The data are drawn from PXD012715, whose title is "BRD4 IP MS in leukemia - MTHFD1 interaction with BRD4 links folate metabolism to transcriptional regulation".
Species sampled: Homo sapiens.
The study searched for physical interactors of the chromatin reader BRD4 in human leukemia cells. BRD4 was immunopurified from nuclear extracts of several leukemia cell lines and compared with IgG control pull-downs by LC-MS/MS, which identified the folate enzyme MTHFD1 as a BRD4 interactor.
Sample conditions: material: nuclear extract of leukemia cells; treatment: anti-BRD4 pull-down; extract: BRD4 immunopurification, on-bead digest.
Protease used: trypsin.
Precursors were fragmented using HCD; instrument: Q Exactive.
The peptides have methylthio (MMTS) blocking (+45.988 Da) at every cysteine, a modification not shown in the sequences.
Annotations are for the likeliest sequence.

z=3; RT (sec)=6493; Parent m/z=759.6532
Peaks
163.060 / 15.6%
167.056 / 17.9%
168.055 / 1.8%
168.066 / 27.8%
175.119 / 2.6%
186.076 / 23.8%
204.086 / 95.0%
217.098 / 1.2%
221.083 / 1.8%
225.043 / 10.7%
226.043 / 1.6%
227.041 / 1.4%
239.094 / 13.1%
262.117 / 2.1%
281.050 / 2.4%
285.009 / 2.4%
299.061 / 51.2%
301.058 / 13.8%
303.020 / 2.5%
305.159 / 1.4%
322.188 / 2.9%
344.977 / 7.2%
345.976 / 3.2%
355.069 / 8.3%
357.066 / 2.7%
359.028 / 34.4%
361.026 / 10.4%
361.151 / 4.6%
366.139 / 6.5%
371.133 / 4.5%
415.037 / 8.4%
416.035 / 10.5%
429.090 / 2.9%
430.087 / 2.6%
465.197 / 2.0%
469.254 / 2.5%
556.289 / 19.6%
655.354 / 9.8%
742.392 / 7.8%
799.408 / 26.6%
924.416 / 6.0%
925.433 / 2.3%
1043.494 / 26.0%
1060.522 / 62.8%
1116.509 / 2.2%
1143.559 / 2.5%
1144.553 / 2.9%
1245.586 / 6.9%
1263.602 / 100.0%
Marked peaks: 168.066 -> HexNAc-2H2O oxonium, 175.119 -> y1+, 186.076 -> HexNAc-H2O oxonium, 204.086 -> HexNAc oxonium, 262.117 -> b2+, 305.159 -> y2-NH3+, 322.188 -> y2+, 366.139 -> HexHexNAc oxonium, 469.254 -> y3+, 556.289 -> y4+, 655.354 -> y5+, 742.392 -> y6+, 799.408 -> y7+, 1060.522 -> Y0+, 1263.602 -> Y1+
Suggested sequence: FN[+1216.4229]GSVSFFR, fairly confident
Chemical formula: C96H145N15O48
Precursor error: +0.5 ppm
Matched intensity: 58%
Backbone bonds with an ion: 7 of 8